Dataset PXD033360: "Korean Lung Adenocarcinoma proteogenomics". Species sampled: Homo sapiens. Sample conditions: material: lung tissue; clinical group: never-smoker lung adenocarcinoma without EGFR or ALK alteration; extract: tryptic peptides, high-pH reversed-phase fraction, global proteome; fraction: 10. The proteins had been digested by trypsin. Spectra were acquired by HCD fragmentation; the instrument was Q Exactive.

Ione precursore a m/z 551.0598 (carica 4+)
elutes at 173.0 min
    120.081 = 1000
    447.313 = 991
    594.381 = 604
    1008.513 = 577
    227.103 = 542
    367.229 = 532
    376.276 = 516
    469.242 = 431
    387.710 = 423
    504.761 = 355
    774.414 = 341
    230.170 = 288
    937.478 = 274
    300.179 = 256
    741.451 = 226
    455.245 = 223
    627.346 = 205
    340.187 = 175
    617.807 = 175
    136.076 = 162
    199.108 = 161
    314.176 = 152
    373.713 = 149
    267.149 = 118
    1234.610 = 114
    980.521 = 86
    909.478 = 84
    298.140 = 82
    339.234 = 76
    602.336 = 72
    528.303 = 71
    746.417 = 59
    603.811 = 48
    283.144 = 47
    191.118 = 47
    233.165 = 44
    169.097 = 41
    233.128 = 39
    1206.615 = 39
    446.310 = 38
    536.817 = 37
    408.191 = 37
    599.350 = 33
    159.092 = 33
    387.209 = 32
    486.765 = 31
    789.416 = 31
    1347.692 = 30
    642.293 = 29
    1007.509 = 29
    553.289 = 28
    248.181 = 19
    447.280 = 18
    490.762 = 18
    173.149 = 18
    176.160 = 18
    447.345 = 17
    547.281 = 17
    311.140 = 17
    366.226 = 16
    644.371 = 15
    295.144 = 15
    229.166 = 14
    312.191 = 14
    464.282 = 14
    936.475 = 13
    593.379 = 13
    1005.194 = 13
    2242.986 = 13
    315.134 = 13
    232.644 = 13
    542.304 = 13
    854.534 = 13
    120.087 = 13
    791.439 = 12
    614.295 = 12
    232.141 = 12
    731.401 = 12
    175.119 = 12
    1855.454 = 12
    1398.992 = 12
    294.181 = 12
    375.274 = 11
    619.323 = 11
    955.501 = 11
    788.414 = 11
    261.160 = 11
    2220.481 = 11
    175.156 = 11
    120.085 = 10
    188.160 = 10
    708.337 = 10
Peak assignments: imm. F = 120.08; imm. Y = 136.08; AP internal = 169.10; PE-CO internal = 199.11; PE internal = 227.10; intact tag = 230.17; b2(2+) = 232.64; LF-CO internal = 233.17; LF internal = 261.16; FF-CO internal = 267.15; YF-CO internal = 283.14; FF internal = 295.14; APE internal = 298.14; YF internal = 311.14; b3(2+) = 314.18; a1 = 339.23; PEL internal = 340.19; b1 = 367.23; y1 = 376.28; b4(2+) = 387.71; PYF internal = 408.19; y2 = 447.31; b2 = 464.28; b5(2+) = 469.24; b6(2+) = 504.76; b7(2+) = 553.29; y3 = 594.38; a3 = 599.35; b8(2+) = 617.81; b3 = 627.35; PYFYA internal = 642.29; y4 = 741.45; a4 = 746.42; b4 = 774.41; y5 = 854.53; a5 = 909.48; b5 = 937.48; a6 = 980.52; b6 = 1008.51; a8 = 1206.62; b8 = 1234.61; b9 = 1347.69
Sequences that fit: {"(tmt)-HPYFYAPELLFFAK(tmt)": "99%"}
Formula: C106[13C]8H159N19[15N]2O23 | Monoisotopic mass: 2200.2127 Da | Bonds covered: 13 of 13 | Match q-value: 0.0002 | Protein match: Albumin (ALB, P02768) | Position in protein: 170-183 | Species: Homo sapiens